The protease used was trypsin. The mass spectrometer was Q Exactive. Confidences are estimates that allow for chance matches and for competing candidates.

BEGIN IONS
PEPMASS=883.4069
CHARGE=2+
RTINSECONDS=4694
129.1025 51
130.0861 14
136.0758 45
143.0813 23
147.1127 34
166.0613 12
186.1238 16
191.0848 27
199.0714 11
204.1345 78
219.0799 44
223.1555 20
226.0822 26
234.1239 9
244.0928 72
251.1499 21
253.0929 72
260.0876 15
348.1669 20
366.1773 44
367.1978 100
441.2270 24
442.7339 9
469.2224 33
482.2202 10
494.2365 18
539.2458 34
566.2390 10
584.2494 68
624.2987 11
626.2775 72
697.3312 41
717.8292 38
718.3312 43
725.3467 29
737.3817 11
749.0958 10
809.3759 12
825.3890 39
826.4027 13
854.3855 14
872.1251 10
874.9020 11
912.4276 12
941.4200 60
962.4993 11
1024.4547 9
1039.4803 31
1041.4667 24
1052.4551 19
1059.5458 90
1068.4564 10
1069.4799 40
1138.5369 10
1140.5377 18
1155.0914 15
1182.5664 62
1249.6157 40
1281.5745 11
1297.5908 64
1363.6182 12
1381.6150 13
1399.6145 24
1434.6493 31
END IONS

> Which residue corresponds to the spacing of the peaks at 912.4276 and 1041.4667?
The spacing comes out at 129.0391. That corresponds to glutamate (E), residue mass 129.0426.

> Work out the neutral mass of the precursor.
1764.799 Da, the result of (m/z minus 1.00728) times 2.

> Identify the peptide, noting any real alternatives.
SMIHDLQSEVSGDYGK
Confidence: 99%
Could also be: none

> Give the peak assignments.
367.1978 y3, 204.1345 y2, 253.0929 internal-HD, 626.2775 y6, 584.2494 b5, 1297.5908 y12, 1182.5664 y11, 941.4200 y9, 129.1025 y1-H2O, 136.0758 immonium Y, 366.1773 internal-IHD, 219.0799 b2, 718.3312 y13(2+) isotope, 697.3312 b6, 1069.4799 y10, 825.3890 b7, 717.8292 y13(2+), 147.1127 y1, 539.2458 y5, 469.2224 b4, 1434.6493 y13, 725.3467 y7, 191.0848 a2, 1041.4667 b9, 1399.6145 b13, 441.2270 a4, 251.1499 internal-IH, 223.1555 internal-IH-CO, 1052.4551 y10-NH3, 494.2365 internal-HDLQ, 1140.5377 b10, 186.1238 y2-H2O, 260.0876 internal-SGD, 130.0861 y1-NH3, 854.3855 y8, 1381.6150 b13-H2O, 912.4276 b8, 482.2202 y4, 566.2390 b5-H2O

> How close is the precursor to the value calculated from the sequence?
The deviation from the calculated m/z of 883.4067 is +0.2 ppm.

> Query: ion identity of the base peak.
m/z 367.1978 = y3; the last 3 residues (YGK), charge 1+.

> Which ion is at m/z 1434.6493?
You are looking at y13 at m/z 1434.6493, which corresponds to the last 13 residues (HDLQSEVSGDYGK), charge 1+.